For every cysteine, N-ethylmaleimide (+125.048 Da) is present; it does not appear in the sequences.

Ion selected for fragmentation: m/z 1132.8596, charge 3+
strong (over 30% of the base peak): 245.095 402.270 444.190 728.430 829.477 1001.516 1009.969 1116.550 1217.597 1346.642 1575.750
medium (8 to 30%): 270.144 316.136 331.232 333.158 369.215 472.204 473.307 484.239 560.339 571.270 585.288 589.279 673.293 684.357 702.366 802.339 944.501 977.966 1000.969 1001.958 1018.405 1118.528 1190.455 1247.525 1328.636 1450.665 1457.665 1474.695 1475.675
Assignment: ISSVSEVMTDSELPM(+15.99)AQTQETN(+0.98)GDTPASAALAK
P(correct): 90%
Alternative assignments: none
Formula: C139H230N36O58S2; Theoretical neutral mass: 3395.5596 Da; Precursor mass error: -0.8 ppm; Explained intensity: 80%; Bond coverage: 16 of 32; Species: Rattus norvegicus; Precursor neutral mass: 3395.557 Da; Residues the ladder does not order: I1-V7, M8-L13, M15-Q17, P26-A27, L31-K33
Peak annotations: 245.095: int. PM(+15.99), 270.144: b3-H2O+, 331.232: y3+, 369.215: b4-H2O+, 402.270: y4+, 444.190: int. PM(+15.99)AQ, 473.307: y5+, 560.339: y6+, 585.288: b6-H2O+, 673.293: int. PM(+15.99)AQTQ, 684.357: b7-H2O+, 702.366: b7+, 728.430: y8+, 829.477: y9+, 944.501: y10+, 977.966: y20-CH4SO++, 1000.969: y20-H2O++, 1001.516: y11+, 1009.969: y20++, 1116.550: y12+, 1217.597: y13+, 1328.636: y14-H2O+, 1346.642: y14+, 1457.665: b14-H2O+, 1474.695: y15+, 1475.675: b14+, 1575.750: y16+

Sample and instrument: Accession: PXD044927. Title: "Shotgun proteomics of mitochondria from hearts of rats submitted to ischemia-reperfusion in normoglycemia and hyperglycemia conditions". Source species: Rattus norvegicus. The sample: material: cardiac mitochondria; treatment: ex vivo ischemia-reperfusion; medium: hyperglycemic Krebs-Henseleit buffer. Proteins were subjected to digestion with trypsin. For these measurements the instrument was Q Exactive HF.